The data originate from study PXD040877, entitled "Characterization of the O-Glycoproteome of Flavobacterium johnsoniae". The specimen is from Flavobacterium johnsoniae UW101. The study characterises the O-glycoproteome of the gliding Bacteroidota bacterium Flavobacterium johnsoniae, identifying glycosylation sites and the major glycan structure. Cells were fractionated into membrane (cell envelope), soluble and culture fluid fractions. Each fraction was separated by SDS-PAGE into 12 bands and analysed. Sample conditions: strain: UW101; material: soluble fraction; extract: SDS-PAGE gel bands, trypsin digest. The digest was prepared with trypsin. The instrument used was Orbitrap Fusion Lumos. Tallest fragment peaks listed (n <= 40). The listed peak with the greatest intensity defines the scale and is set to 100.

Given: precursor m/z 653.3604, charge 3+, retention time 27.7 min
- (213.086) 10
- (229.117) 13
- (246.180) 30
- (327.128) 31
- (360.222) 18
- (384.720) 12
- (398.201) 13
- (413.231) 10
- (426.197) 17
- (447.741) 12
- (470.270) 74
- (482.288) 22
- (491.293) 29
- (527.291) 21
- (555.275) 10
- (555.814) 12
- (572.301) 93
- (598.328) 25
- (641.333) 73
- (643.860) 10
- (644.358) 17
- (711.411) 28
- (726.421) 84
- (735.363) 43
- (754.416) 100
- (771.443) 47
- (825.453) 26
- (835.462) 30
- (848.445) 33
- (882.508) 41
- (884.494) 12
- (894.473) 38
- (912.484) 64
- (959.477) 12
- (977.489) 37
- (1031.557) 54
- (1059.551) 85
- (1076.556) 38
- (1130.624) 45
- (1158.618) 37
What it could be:
  LRQENIKVELYPDNVK (99%)
Modified residues: none | Matched intensity: 55% | Protein match: Histidine--tRNA ligase (hisS, A5F9R5) | Location: 407-422 | Precursor neutral mass: 1957.059 Da
Explained peaks: y2+ at 246.180; y3+ at 360.222; y5+ at 572.301; y6+ at 735.363; y7+ at 848.445; y8+ at 977.489; y9+ at 1076.556; b4+ at 527.291; b5+ at 641.333; b6+ at 754.416; b7+ at 882.508; b8++ at 491.293; b9++ at 555.814; y5-NH3+ at 555.275; y8-H2O+ at 959.477; b8-H2O++ at 482.288; a6+ at 726.421; int. PD at 213.086; int. VE at 229.117; int. PDN at 327.128; int. PDNV at 426.197